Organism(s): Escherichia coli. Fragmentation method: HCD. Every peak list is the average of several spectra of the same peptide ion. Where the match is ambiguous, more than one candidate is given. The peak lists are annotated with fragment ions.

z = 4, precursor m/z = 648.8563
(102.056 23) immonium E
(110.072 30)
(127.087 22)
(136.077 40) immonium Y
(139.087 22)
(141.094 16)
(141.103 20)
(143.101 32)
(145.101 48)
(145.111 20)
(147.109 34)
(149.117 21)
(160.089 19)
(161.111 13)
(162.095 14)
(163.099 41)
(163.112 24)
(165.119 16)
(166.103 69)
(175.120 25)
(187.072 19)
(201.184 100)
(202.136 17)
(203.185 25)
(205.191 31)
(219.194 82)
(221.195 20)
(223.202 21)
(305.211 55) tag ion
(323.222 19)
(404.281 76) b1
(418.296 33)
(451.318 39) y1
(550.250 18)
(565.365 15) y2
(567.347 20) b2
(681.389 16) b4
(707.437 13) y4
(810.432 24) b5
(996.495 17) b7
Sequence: [iTRAQ8plex]-VYGGEADAADK[iTRAQ8plex]AEAANK[iTRAQ8plex] (0.99)
Mods: an iTRAQ 8-plex tag on the N-terminus, an iTRAQ 8-plex tag on K11 and an iTRAQ 8-plex tag on K17; Molecular formula: C91[13C]21H182N29[15N]3O37; Calculated monoisotopic mass: 2591.3959 Da; Backbone bonds with an ion: 8 of 16; Source protein: Fumarate reductase flavoprotein subunit (frdA, P00363); Organism: Escherichia coli; Order not fixed by the main ion series: A6-D7, A8-E13